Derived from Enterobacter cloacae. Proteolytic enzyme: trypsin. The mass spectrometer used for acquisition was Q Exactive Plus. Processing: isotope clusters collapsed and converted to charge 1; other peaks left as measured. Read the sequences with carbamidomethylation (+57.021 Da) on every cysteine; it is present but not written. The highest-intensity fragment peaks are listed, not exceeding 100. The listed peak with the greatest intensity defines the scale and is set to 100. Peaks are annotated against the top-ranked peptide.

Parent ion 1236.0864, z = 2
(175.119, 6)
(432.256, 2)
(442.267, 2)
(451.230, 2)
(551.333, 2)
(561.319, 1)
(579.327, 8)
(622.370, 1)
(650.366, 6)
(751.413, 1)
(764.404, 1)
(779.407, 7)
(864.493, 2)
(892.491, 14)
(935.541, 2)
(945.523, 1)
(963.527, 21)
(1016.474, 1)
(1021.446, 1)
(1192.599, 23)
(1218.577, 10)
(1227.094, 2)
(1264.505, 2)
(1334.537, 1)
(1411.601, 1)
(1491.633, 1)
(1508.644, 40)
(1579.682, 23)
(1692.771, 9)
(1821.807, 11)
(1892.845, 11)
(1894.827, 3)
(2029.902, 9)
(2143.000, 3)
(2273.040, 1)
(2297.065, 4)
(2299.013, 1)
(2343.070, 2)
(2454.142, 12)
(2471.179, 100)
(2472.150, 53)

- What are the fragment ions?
  175.12: y(1)
442.27: b(4)
451.23: AELH internal
551.33: a(5)
561.32: b(5)-H2O
579.33: b(5)
622.37: a(6)
650.37: b(6)
751.41: a(7)
779.41: b(7)
864.49: a(8)
892.49: b(8)
945.52: b(9)-H2O
963.53: b(9)
1021.45: y(8)
1227.09: prec-H2O 2+
1411.60: y(12)
1491.63: y(13)-NH3
1508.64: y(13)
1579.68: y(14)
1692.77: y(15)
1821.81: y(16)
1892.85: y(17)
2029.90: y(18)
2143.00: y(19)
2297.07: b(21)
2343.07: y(21)
2471.18: prec

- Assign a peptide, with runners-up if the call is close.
  KAELHAEIAPFGGECSQNEIDR
Certainty: 99%

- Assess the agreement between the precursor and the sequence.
  The calculated m/z equals 1236.0846; accordingly, the error equals +1.4 ppm.